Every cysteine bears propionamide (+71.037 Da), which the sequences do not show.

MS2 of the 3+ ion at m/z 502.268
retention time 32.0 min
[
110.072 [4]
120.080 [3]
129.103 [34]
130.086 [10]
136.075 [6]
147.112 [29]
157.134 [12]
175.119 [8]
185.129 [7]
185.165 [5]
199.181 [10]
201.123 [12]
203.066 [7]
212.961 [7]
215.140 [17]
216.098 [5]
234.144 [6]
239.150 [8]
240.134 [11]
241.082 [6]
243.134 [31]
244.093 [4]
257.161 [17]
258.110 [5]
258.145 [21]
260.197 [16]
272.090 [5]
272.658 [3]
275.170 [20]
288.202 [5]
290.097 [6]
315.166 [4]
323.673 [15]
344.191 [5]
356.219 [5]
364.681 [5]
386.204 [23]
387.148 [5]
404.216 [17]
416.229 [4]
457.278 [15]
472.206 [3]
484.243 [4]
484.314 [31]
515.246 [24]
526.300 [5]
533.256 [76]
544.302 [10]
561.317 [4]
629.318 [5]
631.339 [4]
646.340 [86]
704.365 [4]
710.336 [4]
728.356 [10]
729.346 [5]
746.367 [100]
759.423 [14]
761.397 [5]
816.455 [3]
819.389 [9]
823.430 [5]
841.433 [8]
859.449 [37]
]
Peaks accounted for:
| m/z | ion |
|---|---|
| 147.112 | y1 |
| 275.170 | y2 |
| 404.216 | y3 |
| 533.256 | y4 |
| 646.340 | y5 |
| 323.673 | y5++ |
| 759.423 | y6 |
| 257.161 | b2 |
| 344.191 | b3 |
| 457.278 | b4 |
| 544.302 | b5 |
| 272.658 | b5++ |
| 631.339 | b6 |
| 746.367 | b7 |
| 859.449 | b8 |
| 129.103 | y1-H2O |
| 130.086 | y1-NH3 |
| 258.145 | y2-NH3 |
| 386.204 | y3-H2O |
| 515.246 | y4-H2O |
| 629.318 | y5-NH3 |
| 239.150 | b2-H2O |
| 240.134 | b2-NH3 |
| 120.080 | b2-H2O++ |
| 526.300 | b5-H2O |
| 728.356 | b7-H2O |
| 729.346 | b7-NH3 |
| 364.681 | b7-H2O++ |
| 841.433 | b8-H2O |
| 201.123 | int(SL) |
| 203.066 | int(SD) |
| 215.140 | int(IE-CO) |
| 216.098 | int(QS) |
| 243.134 | int(IE) |
| 258.110 | int(EQ) |
| 272.090 | int(SSD-H2O) |
| 290.097 | int(SSD) |
| 356.219 | int(IIE) |
| 387.148 | int(EEQ) |
First choice: KQSLSSDIIEEQK - 0.99
Modifications: none; Chemical formula: C63H109N17O25; Monoisotopic mass: 1503.7781 Da; Explained intensity: 80%; Cleavages seen: 11 of 12; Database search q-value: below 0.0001; From protein: Ribosyldihydronicotinamide dehydrogenase [quinone] (NQO2, Q3SZT2); Position in protein: 78-90; Taxon: Bos taurus; Order taken from the database: K1-Q2

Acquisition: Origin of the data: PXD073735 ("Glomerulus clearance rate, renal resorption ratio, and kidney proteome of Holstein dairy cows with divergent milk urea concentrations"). Sample: Bos taurus. Kidney cortex and medulla powder was lysed, separated by SDS-PAGE, and each lane cut into 10 slices for in-gel trypsin digestion. Peptides were run on EASY-nLC 1200 C18 nanoLC with a Q Exactive HF Orbitrap; slice data merged per animal. The sample: strain: German Holstein; material: kidney cortex and medulla; medium: total mixed ration, 15% crude protein. Digest: trypsin. Tandem mass spectra were obtained on Q Exactive HF.